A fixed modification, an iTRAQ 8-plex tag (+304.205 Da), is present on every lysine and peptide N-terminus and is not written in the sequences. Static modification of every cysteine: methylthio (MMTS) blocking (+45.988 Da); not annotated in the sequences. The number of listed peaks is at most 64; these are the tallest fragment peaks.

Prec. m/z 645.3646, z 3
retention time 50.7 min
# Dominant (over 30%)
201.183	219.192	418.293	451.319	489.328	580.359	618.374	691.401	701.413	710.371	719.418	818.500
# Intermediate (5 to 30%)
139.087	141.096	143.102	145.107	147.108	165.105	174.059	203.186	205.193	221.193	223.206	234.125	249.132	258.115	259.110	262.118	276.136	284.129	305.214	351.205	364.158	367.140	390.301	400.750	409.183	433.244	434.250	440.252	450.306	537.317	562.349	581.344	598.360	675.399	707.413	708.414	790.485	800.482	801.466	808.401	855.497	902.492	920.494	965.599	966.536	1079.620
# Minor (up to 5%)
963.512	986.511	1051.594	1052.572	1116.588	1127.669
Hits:
1. LAETVFNFQEK - near certain
Modified residues: only the fixed ones | Elemental formula: C75[13C]14H140N20[15N]2O25 | Monoisotopic mass: 1933.0770 Da | Precursor error: -2.6 ppm | Species: Homo sapiens | Observed mass: 1933.072 Da | Order not fixed by the main ion series: F6-N7
Marked peaks: 234.125 (FN-CO internal), 262.118 (FN internal), 276.136 (FQ internal), 305.214 (tag ion), 390.301 (a1), 409.183 (FNF internal), 418.293 (b1), 451.319 (y1), 489.328 (b2), 562.349 (y2-H2O), 580.359 (y2), 618.374 (b3), 691.401 (y3-NH3), 701.413 (b4-H2O), 708.414 (y3), 719.418 (b4), 800.482 (b5-H2O), 818.500 (b5), 855.497 (y4), 1079.620 (b7), 1116.588 (y6)

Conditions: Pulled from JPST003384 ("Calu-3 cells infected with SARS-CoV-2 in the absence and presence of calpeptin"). Biological source: Homo sapiens. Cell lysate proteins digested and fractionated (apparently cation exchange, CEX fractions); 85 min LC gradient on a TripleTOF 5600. The proteins underwent trypsin digestion. The peptides were measured on TripleTOF 5600.